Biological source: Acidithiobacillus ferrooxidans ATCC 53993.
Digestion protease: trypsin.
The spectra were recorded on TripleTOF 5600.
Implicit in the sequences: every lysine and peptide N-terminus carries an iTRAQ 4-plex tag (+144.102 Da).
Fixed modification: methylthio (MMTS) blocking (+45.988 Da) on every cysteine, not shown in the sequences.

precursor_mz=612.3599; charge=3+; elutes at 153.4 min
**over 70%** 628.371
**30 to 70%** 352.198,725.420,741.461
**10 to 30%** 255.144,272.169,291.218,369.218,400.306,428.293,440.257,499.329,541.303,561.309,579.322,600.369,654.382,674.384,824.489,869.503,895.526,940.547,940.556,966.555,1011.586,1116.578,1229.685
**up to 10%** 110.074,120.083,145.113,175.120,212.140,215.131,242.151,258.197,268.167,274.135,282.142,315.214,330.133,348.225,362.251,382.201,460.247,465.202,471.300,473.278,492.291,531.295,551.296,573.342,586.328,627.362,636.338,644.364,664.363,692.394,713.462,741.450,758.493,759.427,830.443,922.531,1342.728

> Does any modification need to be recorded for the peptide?
Negative.

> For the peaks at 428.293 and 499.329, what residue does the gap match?
Between the peaks lies a gap of 71.036, matching alanine (A), for which the residue mass is 71.037.

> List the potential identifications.
LGLAELQAAVALTAPPR [0.99]

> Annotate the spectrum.
y1 = 175.120, y2 = 272.169, y3 = 369.218, y4 = 440.257, y5 = 541.303, y6 = 654.382, y7 = 725.420, y8 = 824.489, y9 = 895.526, y10 = 966.555, b1 = 258.197, b2 = 315.214, b3 = 428.293, b4 = 499.329, b5 = 628.371, b6 = 741.461, b7 = 869.503, b8 = 940.556, b9 = 1011.586, y2-17 = 255.144, y3-17 = 352.198, b8-18 = 922.531, a3 = 400.306, a6 = 713.462

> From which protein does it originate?
Indole-3-glycerol phosphate synthase (trpC, B5ERI2), residues 23 to 39.

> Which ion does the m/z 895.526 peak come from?
The peak at m/z 895.526 is y9: the last 9 residues (AVALTAPPR), charge 1+.

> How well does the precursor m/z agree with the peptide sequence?
Calculation gives m/z 612.3672, hence an error of -11.9 ppm.

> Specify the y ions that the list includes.
y1, y2, y3, y4, y5, y6, y7, y8, y9 and y10.